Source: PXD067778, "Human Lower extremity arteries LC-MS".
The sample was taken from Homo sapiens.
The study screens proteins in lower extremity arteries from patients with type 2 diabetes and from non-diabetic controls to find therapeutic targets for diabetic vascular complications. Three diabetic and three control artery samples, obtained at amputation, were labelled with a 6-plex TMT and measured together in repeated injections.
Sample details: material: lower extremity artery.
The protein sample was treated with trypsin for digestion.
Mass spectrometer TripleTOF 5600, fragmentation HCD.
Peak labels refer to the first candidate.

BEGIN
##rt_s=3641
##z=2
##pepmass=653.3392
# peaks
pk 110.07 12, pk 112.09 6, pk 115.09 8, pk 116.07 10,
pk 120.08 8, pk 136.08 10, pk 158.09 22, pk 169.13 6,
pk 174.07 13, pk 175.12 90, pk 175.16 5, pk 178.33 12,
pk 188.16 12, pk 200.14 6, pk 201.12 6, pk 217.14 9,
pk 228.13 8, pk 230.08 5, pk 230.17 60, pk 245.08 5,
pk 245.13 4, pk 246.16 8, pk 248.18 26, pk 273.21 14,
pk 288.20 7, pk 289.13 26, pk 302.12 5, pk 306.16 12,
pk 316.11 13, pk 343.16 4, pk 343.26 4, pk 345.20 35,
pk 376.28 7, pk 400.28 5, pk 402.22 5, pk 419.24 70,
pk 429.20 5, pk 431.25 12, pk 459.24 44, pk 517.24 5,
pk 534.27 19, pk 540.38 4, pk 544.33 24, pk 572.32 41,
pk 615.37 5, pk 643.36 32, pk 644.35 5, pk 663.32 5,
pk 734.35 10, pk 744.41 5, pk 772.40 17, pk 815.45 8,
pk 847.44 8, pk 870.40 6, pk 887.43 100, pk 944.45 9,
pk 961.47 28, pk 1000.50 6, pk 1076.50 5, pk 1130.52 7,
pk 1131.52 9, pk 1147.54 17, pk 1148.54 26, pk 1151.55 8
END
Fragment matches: y1 +R = 175.12, y2 +M = 306.16, y3 +I = 419.24, y4 +D = 534.27, y5 +E = 663.32, y6 +A = 734.35, y7 +L = 847.44, y8 +N = 961.47, b1 +(tmt)-D = 345.20, b2 +N = 459.24, b3 +L = 572.32, b4 +A = 643.36, b5 +E = 772.40, b6 +D = 887.43, y1-NH3 = 158.09, y2-NH3 = 289.13, y3-NH3 = 402.22, y4-NH3 = 517.24, y8-NH3 = 944.45, b6-NH3 = 870.40, a2 = 431.25, a3 = 544.33, a4 = 615.37, a5 = 744.41, int. NL-CO = 200.14, int. IM-CO = 217.14, int. NL = 228.13, int. ED = 245.08, int. IM = 245.13, int. AED = 316.11, int. LAED = 429.20, immonium R-NH3 = 112.09, tag ion = 230.17
Matches:
1) (tmt)-DNLAEDIMR (confident)
Elemental formula: C51[13C]4H93N14[15N]O19S
Precursor error: +3.1 ppm
Bond coverage: 8 of 8
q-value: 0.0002
Observed mass: 1304.664 Da